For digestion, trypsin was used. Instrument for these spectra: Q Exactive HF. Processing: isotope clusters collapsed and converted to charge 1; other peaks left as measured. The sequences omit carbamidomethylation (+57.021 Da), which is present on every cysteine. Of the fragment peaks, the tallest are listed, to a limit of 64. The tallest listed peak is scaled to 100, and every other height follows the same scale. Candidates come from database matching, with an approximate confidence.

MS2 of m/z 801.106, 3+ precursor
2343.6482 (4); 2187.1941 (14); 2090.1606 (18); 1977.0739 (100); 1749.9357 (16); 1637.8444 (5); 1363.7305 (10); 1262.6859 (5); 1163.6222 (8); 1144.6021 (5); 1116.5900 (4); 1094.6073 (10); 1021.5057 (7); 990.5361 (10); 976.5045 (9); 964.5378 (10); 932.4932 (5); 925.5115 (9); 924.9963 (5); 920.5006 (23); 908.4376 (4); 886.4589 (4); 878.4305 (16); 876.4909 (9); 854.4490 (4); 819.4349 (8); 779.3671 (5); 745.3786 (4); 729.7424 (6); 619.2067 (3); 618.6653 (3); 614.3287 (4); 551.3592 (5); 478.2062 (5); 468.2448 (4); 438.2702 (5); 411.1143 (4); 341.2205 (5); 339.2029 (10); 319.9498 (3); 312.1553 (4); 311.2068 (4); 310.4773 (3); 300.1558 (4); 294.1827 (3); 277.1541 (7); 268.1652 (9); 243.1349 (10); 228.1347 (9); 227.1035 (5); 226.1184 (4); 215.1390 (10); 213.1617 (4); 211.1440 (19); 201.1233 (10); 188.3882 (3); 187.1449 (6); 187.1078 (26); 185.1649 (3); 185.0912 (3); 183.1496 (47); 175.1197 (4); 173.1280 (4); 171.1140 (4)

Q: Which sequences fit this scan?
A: DVPIGAVICITVDKPELISSFK
Probability: 0.99

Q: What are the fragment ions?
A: 1977.0739 (y18), 183.1496 (int. PI-CO), 187.1078 (a2), 920.5006 (y8), 211.1440 (int. PI), 2090.1606 (y19), 1749.9357 (y15), 2187.1941 (y20), 1363.7305 (y12), 243.1349 (int. EL), 201.1233 (int. TV), 339.2029 (y6-NH3++), 215.1390 (int. IT), 228.1347 (int. GAV), 268.1652 (int. PIG), 1163.6222 (y10), 277.1541 (y2-NH3), 729.7424 (y20+++), 187.1449 (int. IT-CO), 227.1035 (int. PE), 1262.6859 (y11), 438.2702 (int. PIGAV), 924.9963 (y16++), 173.1280 (int. TV-CO), 854.4490 (b16++), 468.2448 (y4), 312.1553 (b3), 294.1827 (y2)